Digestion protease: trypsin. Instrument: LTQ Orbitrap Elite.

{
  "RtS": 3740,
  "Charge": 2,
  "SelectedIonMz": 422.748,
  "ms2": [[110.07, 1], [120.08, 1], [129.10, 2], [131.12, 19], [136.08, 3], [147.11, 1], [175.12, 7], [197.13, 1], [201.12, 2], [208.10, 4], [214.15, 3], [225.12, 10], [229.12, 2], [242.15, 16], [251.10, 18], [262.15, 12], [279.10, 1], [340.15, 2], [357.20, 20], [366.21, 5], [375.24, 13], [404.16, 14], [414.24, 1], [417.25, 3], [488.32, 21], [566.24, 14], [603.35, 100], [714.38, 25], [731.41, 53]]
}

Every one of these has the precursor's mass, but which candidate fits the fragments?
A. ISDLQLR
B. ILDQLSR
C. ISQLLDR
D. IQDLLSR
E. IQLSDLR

Answer: D

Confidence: 99%
Assignments: 175.12 [y1 +R], 262.15 [y2 +S], 375.24 [y3 +L], 488.32 [y4 +L], 603.35 [y5 +D], 731.41 [y6 +Q], 366.21 [y6(2+)], 242.15 [b2 +IQ], 714.38 [y6-NH3], 357.20 [y6-H2O(2+)], 225.12 [b2-NH3], 340.15 [b3-NH3], 214.15 [a2], 414.24 [precursor-NH3(2+)], 201.12 [internal-LS], 229.12 [internal-DL]